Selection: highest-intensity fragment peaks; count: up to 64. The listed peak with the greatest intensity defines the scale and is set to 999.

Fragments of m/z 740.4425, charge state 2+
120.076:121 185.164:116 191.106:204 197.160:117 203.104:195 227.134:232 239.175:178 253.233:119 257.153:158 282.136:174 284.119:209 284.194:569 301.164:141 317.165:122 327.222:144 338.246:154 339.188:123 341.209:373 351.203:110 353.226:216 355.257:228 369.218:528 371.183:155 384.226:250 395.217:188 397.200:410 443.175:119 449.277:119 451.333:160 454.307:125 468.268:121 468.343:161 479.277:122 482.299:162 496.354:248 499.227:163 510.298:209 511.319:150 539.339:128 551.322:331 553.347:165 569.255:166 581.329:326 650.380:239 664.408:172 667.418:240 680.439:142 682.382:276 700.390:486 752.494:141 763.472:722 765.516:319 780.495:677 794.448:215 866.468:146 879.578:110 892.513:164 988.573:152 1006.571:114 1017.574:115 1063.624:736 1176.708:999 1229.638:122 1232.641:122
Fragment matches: 191.106 (y2), 700.390 (y7), 284.194 (b3), 496.354 (b5), 780.495 (b8), 1063.624 (b11), 1176.708 (b12), 682.382 (y7-H2O), 664.408 (b7-NH3), 763.472 (b8-NH3), 988.573 (b10-H2O), 384.226 (int. VANV), 510.298 (int. PEGLL)
ID: IGIIVANVPEGLLAT [90%]
Precursor error: -0.3 ppm; Precursor neutral mass: 1478.870 Da; Order not shown by the fragments: I1-I3, I4-V5, A6-V8, P9-G11, A14-T15

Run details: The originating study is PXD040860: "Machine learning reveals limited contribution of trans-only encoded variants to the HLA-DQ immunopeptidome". The sample is from Homo sapiens. Experimental condition: run type: fraction series; strain: IHW09063; material: HLA-homozygous B lymphoblastoid cells; medium: RPMI with 15% fetal bovine serum and sodium pyruvate; extract: HLA-DQ-bound peptides (SPVL3 antibody affinity eluate); fraction: RP-HPLC fraction 26. The peptides were not produced by a protease digestion step. Source instrument: TripleTOF 5600.